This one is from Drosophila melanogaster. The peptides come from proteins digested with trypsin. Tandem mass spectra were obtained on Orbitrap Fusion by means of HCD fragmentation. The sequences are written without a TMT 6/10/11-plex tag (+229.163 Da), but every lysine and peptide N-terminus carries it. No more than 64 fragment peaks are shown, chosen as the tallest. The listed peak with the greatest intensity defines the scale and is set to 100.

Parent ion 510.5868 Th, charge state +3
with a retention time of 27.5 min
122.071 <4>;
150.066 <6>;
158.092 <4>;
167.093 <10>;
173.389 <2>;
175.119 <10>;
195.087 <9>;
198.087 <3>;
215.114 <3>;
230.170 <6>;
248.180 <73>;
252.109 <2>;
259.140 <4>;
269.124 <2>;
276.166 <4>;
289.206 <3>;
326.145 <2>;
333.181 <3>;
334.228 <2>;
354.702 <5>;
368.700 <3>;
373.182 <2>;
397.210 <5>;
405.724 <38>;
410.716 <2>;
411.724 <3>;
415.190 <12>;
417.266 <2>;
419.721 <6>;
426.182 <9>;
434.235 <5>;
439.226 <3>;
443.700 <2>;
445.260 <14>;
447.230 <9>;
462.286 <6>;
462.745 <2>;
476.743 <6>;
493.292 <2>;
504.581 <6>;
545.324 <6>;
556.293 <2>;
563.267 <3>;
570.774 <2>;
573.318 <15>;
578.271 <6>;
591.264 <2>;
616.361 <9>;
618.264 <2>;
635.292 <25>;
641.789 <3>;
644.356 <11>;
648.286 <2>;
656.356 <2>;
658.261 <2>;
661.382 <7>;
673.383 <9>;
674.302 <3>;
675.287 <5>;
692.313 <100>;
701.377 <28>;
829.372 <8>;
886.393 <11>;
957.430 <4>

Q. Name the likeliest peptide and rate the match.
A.
  GASQAGHGGMGNTR, probability 99%

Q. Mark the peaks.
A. y1-NH3 at 158.092 | int. GH-CO at 167.093 | y1 at 175.119 | int. GH at 195.087 | y4-H2O²⁺ at 215.114 | whole tag at 230.170 | int. GHG at 252.109 | y2-NH3 at 259.140 | y2 at 276.166 | y3-NH3 at 373.182 | b7-H2O²⁺ at 410.716 | y8²⁺ at 415.190 | a3 at 417.266 | b7²⁺ at 419.721 | b8-H2O²⁺ at 439.226 | y9²⁺ at 443.700 | b3 at 445.260 | y4 at 447.230 | b9²⁺ at 476.743 | prec-H2O³⁺ at 504.581 | a4 at 545.324 | b4-NH3 at 556.293 | b11²⁺ at 570.774 | b4 at 573.318 | y5 at 578.271 | a5 at 616.361 | y6-NH3 at 618.264 | y6 at 635.292 | b5 at 644.356 | a6 at 673.383 | y7-H2O at 674.302 | y7-NH3 at 675.287 | y7 at 692.313 | b6 at 701.377 | y8 at 829.372 | y9 at 886.393 | y10 at 957.430

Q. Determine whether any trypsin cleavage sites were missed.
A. No missed sites.

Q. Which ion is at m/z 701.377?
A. Ion b6 is the peak at m/z 701.377: the first 6 residues (GASQAG), charge 1+.

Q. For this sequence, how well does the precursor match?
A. The m/z should be 510.5862 in theory, so the error is +1.2 ppm.